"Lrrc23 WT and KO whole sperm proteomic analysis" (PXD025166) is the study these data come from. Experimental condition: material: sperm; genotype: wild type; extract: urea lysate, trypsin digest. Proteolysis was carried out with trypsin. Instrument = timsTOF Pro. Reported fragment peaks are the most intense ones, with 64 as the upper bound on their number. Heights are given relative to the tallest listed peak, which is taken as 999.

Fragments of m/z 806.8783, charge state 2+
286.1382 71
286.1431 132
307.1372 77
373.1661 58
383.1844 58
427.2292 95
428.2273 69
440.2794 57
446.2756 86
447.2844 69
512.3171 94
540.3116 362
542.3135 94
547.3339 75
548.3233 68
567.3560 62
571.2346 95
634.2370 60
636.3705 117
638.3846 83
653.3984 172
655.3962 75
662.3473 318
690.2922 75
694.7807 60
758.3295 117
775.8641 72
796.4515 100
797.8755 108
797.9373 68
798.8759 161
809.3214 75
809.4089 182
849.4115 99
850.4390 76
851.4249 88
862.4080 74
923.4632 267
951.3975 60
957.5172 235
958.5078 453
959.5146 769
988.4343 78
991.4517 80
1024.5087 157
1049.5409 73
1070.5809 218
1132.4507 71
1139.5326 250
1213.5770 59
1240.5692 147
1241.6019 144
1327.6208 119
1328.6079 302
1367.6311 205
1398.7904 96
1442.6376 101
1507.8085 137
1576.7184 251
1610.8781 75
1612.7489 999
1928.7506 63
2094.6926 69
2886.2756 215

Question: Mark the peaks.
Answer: 446.2756 = y3; 547.3339 = y4; 662.3473 = y5; 809.4089 = y6; 923.4632 = y7; 1024.5087 = y8; 1139.5326 = y9; 1240.5692 = y10; 1327.6208 = y11; 1442.6376 = y12; 286.1382 = b2; 373.1661 = b3; 690.2922 = b6; 951.3975 = b8; 571.2346 = b5-H2O; 797.8755 = precursor-H2O 2+; 1612.7489 = precursor

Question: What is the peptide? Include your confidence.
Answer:
  [+57.0215]-LDSTDTNFDTWIK [good]

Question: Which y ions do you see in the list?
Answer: y3, y4, y5, y6, y7, y8, y9, y10, y11 and y12.

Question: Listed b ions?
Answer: b2, b3, b6 and b8.